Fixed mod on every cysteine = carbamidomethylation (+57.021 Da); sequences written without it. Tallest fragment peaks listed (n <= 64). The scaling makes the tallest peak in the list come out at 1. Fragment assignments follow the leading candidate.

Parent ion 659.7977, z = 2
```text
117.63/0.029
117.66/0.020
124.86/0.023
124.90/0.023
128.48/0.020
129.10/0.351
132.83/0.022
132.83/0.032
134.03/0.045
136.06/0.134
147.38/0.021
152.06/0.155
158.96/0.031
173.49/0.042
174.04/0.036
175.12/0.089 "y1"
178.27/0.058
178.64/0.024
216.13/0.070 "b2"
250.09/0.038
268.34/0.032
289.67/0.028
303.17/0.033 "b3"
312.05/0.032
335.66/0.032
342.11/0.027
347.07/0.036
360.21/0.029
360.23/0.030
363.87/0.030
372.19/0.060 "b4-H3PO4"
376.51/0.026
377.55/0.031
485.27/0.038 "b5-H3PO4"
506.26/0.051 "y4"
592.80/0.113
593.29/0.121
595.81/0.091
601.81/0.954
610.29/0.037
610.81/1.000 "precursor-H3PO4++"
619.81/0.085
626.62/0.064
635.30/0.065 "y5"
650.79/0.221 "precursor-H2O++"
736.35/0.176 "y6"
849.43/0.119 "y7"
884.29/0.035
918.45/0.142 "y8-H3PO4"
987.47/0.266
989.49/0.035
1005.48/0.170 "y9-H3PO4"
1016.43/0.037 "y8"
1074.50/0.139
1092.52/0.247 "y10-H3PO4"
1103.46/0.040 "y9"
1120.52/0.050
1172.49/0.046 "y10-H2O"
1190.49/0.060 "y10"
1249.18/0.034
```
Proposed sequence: KSSS(+79.97)LTETTER
Reliability: 0.99
Close rivals: none found
Modified residues: phosphorylation on S4; Chemical formula: C49H88N15O25P; Theoretical neutral mass: 1317.5813 Da; Intensity explained: 43%; Measured neutral mass: 1317.581 Da; Order not shown by the fragments: T8-E10

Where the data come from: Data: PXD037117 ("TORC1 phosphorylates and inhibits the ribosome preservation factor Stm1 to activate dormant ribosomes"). The study covers Saccharomyces cerevisiae and Homo sapiens. Conditions of this sample: extract: phosphopeptides (Fe(III)-IMAC enrichment). The instrument in this experiment was Orbitrap Fusion Lumos.